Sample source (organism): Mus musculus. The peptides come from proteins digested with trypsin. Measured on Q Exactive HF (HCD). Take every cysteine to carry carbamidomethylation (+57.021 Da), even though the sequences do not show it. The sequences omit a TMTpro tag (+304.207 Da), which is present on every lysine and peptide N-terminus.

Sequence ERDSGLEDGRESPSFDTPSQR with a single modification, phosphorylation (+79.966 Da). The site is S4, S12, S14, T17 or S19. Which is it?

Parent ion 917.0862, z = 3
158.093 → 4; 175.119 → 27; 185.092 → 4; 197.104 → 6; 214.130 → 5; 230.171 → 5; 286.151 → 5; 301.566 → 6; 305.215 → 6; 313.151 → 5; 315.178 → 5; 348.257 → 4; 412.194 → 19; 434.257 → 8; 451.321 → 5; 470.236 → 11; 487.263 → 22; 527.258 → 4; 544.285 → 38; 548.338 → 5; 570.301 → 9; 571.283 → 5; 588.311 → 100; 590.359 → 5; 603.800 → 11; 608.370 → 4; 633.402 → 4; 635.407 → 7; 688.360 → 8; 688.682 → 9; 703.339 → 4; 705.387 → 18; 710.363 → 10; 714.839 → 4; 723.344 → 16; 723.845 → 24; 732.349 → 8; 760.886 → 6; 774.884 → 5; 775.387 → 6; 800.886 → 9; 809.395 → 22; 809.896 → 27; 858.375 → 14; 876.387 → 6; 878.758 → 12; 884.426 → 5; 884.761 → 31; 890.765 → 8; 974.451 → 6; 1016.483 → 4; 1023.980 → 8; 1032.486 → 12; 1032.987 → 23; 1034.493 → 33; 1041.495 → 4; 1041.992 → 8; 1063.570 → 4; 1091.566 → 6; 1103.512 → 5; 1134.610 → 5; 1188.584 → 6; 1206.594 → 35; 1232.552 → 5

The modification is on S12: ERDSGLEDGRES[Phospho]PSFDTPSQR. The signal assigned to b12++ at 858.375 and y9+ at 1034.493 is compatible with S12 and not with S14. Modification at S12 explains y5+ at 588.311, b12++ at 858.375 and y9+ at 1034.493; modification at T17 does not. Take y4+ at 487.263, y5+ at 588.311 and y9+ at 1034.493: this evidence fits S12 and not S19.

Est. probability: 99%
Peak annotations: y5+ at 588.31; b8+ at 1206.59; y9+ at 1034.49; b12-H3PO4++ isotope at 809.90; y1+ at 175.12; y13-H3PO4++ isotope at 723.85; b16-H3PO4++ isotope at 1032.99; b12-H3PO4++ at 809.40; y4+ at 487.26; b3+ at 705.39; y13-H3PO4++ at 723.34; b12++ at 858.38; b16-H3PO4++ at 1032.49; b8++ at 603.80; y4-NH3+ at 470.24; b10++ at 710.36; y5-H2O+ at 570.30; b1+ at 434.26; b3-NH3+ at 688.36; b7+ at 1091.57; b8-H2O+ at 1188.58; cleaved tag at 305.22; b4-NH3+ at 775.39; GR internal at 214.13; y5-NH3+ at 571.28; y11-H3PO4+ at 1232.55; b2+ at 590.36; b11++ at 774.88; y10-H3PO4+ at 1103.51; PSQ internal at 313.15; y2-NH3+ at 286.15; precursor-H3PO4+++ at 884.43; y9-H2O+ at 1016.48; y1-NH3+ at 158.09; y6+ at 703.34; a7+ at 1063.57; PS internal at 185.09